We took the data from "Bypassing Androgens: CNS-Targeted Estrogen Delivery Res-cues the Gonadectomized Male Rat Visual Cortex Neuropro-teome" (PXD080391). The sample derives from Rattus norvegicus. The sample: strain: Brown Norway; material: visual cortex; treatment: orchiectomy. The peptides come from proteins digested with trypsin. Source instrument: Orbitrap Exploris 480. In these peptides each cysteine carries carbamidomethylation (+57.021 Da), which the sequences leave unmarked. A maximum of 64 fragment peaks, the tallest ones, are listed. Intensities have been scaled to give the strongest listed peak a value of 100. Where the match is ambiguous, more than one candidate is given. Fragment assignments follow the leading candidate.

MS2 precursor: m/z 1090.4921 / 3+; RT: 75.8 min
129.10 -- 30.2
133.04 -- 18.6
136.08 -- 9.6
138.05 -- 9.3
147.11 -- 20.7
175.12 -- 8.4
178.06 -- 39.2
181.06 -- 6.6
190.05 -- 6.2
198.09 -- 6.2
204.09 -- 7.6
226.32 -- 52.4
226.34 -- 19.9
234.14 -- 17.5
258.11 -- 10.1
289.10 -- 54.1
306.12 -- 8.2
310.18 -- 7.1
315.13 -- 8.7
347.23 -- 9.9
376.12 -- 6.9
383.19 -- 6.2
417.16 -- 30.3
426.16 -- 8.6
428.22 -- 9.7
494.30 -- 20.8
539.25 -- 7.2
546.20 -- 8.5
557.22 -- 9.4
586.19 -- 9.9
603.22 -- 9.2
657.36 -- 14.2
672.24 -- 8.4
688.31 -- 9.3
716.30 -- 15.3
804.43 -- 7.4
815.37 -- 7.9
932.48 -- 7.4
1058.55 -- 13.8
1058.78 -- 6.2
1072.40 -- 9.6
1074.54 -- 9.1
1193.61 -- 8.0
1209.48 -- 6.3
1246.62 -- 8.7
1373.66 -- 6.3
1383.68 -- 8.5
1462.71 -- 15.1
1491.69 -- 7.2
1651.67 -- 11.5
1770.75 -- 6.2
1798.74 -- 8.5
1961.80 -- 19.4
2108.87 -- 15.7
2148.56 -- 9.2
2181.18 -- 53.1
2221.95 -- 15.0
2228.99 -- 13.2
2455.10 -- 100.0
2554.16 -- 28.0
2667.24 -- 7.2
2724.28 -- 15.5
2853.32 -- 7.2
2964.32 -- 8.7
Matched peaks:
m/z 147.11: y1
m/z 234.14: y2
m/z 347.23: y3
m/z 494.30: y4
m/z 657.36: y5
m/z 804.43: y6
m/z 932.48: y7
m/z 1246.62: y9
m/z 1383.68: y10
m/z 2228.99: y18
m/z 2455.10: y20
m/z 2554.16: y21
m/z 2667.24: y22
m/z 2724.28: y23
m/z 2853.32: y24
m/z 289.10: b2
m/z 417.16: b3
m/z 546.20: b4
m/z 603.22: b5
m/z 716.30: b6
m/z 815.37: b7
m/z 129.10: y1-H2O
m/z 586.19: b5-NH3
m/z 133.04: a1
m/z 688.31: a6
m/z 258.11: int(QE)
m/z 315.13: int(QEG)
m/z 383.19: int(VPEG)
m/z 428.22: int(QEGL)
m/z 557.22: int(PEGSAD)
m/z 136.08: imm Y
Proposed sequence: CQQEGLVPEGSADDERDHWQQFYFLSK
ID confidence: near certain
PTMs: only the fixed ones
Theoretical neutral mass: 3268.4520 Da
Precursor error: +0.8 ppm
Explained intensity: 55%
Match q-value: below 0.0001
Organism: Rattus norvegicus
Order not shown by the fragments: C1-Q2, P8-E9, G10-D17, W19-Q20